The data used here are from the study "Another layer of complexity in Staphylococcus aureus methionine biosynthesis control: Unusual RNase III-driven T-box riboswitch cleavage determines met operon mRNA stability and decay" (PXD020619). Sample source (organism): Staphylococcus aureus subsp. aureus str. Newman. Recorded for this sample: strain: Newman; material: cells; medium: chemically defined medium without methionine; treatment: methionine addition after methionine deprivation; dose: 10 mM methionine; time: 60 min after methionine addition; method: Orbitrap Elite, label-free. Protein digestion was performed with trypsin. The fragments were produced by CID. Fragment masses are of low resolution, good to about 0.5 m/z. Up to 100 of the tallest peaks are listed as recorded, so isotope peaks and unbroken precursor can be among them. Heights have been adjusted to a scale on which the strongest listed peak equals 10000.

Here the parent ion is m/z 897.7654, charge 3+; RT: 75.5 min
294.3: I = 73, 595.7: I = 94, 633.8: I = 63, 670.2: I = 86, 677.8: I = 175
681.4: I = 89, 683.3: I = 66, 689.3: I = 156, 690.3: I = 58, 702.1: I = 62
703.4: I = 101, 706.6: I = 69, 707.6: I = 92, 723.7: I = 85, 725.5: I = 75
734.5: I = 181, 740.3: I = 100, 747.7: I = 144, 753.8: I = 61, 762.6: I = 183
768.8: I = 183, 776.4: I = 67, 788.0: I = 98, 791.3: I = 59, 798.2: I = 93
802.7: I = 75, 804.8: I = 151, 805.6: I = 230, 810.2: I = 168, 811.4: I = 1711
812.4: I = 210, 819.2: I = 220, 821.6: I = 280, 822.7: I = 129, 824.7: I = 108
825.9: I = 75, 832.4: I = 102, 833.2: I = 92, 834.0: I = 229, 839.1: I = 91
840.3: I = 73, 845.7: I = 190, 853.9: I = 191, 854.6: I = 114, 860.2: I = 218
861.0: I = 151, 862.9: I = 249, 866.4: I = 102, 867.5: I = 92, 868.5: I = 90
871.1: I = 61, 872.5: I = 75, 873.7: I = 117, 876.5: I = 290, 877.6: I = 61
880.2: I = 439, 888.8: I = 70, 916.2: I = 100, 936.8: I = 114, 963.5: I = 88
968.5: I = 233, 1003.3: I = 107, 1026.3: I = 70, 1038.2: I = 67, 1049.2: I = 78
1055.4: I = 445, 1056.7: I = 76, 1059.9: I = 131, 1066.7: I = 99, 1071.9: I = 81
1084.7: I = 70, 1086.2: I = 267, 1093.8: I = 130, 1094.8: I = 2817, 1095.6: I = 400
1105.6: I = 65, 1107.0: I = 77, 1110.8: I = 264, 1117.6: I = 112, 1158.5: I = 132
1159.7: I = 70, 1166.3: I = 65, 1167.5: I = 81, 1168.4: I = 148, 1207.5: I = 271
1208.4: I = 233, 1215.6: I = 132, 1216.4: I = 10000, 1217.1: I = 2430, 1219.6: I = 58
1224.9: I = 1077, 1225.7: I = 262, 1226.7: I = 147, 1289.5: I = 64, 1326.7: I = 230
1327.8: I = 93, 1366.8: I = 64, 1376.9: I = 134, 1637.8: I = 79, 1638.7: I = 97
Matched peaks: y_7 (821.6), y_9 +SF (1055.4), y_12 +TGI (1326.7), y_21 2+ (1110.8), y_23 2+ +PN (1216.4), y_23 3+ (811.4), y_24 3+ +M(+15.99) (860.2), b_16 2+ (819.2), b_23 2+ (1224.9), y_7 isotope (822.7), y_12 isotope (1327.8)
Putative IDs:
1) IM(+15.99)PNTNAQVGHSVTGISFSNNFDPK 99%
Modified residues: oxidation on M2
Theoretical neutral mass: 2690.2759 Da
Precursor mass error: -0.6 ppm
Explained intensity: 48%
Backbone bonds with an ion: 7 of 24
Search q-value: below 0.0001
Source protein: Pyrroline-5-carboxylate reductase (proC, Q99TZ0)
Neutral mass: 2690.274 Da
Order not shown by the fragments: P3-N4, T5-V13, T14-I16, S17-F18, S19-D23, P24-K25